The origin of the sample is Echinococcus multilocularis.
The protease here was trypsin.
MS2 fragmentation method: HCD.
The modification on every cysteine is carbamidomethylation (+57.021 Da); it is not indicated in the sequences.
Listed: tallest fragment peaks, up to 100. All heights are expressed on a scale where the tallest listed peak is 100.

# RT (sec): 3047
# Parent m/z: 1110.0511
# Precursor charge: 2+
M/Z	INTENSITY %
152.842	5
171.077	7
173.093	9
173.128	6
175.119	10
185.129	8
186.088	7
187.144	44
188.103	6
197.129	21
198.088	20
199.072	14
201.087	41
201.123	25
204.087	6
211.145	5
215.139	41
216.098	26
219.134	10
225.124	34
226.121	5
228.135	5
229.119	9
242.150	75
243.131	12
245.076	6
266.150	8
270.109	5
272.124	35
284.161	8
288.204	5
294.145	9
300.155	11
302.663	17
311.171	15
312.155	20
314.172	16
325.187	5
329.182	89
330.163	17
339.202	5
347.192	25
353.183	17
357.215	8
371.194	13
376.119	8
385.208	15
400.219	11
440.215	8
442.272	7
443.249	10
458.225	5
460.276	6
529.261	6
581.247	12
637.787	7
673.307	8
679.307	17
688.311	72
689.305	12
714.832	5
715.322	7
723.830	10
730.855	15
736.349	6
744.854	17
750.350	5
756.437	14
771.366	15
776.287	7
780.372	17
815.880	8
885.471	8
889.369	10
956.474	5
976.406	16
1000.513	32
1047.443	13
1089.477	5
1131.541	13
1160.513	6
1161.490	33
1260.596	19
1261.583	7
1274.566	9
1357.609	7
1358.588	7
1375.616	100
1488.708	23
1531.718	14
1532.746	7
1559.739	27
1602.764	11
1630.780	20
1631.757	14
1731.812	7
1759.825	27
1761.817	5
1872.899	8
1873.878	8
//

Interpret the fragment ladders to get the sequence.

The precursor at m/z 1110.0511, charge 2+, has a neutral mass of 2218.088 Da.

Series: y; read from: C-terminus; start: water plus a proton (19.018):
y2 219.134: +200.116 = a gap that fits L/I + S, or T + V (order open)
y3 347.192: +128.058 = Q
y4 460.276: +113.084 = L/I
From the last y ion up to MH+: 1758.82 = a stretch that the mass alone does not identify

b-ion series, N-terminus onward, starting at 1.007 (a proton):
b2 215.139: +214.132 = a gap that fits L/I + T (order open)
b3 329.182: +114.043 = N
b4 400.219: +71.037 = A
b? 756.437: +356.218 = a stretch that the mass alone does not identify
b? 885.471: +129.034 = E
b? 1000.513: +115.042 = D
b? 1131.541: +131.028 = M
b? 1260.596: +129.055 = E
b? 1375.616: +115.020 = D
b? 1488.708: +113.092 = L/I
b? 1559.739: +71.031 = A
b? 1630.780: +71.041 = A
b? 1759.825: +129.045 = E
b? 1872.899: +113.074 = L/I
Delta (MH+ - H2O - last b): 328.19 = a stretch that the mass alone does not identify

Together the steps give {214.132}NA{356.218}EDMEDLAAELQ{200.116}, with each open stretch written as its mass. Leu and Ile weigh the same, so both are written L.

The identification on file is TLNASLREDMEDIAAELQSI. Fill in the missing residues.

TL accounts for the 214.132 gap (calc. 214.132).
SLR accounts for the 356.218 gap (calc. 356.217).
SI accounts for the 200.116 gap (calc. 200.116).
The whole peptide comes to 2218.079 Da, against 2218.088 measured.

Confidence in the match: 0.99
Explained peaks: 219.13 is y2; 347.19 is y3; 460.28 is y4; 215.14 is b2; 329.18 is b3; 400.22 is b4; 756.44 is b7; 885.47 is b8; 1000.51 is b9; 1131.54 is b10; 1260.60 is b11; 1375.62 is b12; 688.31 is b12 2+; 1488.71 is b13; 744.85 is b13 2+; 1559.74 is b14; 780.37 is b14 2+; 1630.78 is b15; 1759.83 is b16; 1872.90 is b17; 201.12 is y2-H2O; 330.16 is y3-NH3; 443.25 is y4-NH3; 1873.88 is y17-NH3; 197.13 is b2-H2O; 311.17 is b3-H2O; 312.16 is b3-NH3; 1357.61 is b12-H2O; 1358.59 is b12-NH3; 679.31 is b12-H2O 2+; 771.37 is b14-H2O 2+; 187.14 is a2; 1731.81 is a16; 173.09 is int(AE-CO); 185.13 is int(IA); 186.09 is int(NA); 188.10 is int(QS-CO); 198.09 is int(QS-H2O); 201.09 is int(AE); 216.10 is int(QS); 228.14 is int(LN); 229.12 is int(DI); 242.15 is int(LQ); 245.08 is int(ED); 272.12 is int(AAE); 300.16 is int(DIA); 314.17 is int(AEL); 353.18 is int(ELQ-H2O); 371.19 is int(ELQ); 376.12 is int(EDM); 385.21 is int(IAAE); 458.23 is int(ELQS)